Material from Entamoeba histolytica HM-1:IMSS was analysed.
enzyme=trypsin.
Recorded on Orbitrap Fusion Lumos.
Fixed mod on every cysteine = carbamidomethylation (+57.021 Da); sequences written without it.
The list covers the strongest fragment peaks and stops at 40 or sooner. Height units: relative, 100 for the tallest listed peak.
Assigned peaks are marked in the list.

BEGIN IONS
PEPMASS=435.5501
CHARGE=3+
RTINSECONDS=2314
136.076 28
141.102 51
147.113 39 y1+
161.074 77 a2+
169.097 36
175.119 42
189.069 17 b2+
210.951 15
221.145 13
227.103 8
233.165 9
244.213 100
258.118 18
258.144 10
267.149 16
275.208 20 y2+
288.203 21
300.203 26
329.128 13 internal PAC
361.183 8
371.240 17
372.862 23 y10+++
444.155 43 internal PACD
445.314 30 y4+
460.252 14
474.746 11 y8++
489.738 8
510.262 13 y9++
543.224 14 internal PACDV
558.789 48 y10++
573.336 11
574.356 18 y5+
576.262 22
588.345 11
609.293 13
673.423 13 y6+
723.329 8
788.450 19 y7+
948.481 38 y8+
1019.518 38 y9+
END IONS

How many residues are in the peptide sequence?
A total of 12 residues.

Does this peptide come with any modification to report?
Modifications to report: none.

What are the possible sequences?
GMPACDVEGLKK
Probability correct: 99%